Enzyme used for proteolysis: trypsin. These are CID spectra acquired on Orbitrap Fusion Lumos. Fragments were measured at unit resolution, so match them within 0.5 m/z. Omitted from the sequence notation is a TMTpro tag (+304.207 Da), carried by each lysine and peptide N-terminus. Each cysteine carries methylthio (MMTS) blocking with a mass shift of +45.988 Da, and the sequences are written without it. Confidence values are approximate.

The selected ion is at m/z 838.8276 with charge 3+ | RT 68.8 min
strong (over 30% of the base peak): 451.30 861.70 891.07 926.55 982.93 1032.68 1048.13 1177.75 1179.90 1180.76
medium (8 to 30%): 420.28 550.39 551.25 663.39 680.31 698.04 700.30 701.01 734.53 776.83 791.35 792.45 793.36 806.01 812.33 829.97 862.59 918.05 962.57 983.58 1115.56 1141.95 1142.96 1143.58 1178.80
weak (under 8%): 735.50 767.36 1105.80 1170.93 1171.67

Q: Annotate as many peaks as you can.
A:
420.28: b1
451.30: y1
550.39: y2
663.39: y3
680.31: b3
698.04: y7 2+
734.53: y4
735.50: y4 13C
776.83: b8 2+
793.36: b4
861.70: y10 2+
891.07: b10 2+
926.55: b11 2+
962.57: y6
982.93: y12 2+ or b12 2+
1032.68: b13 2+
1048.13: y13 2+

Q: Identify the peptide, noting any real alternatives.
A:
1. DMELPTEKEVALVK (prob. 99%)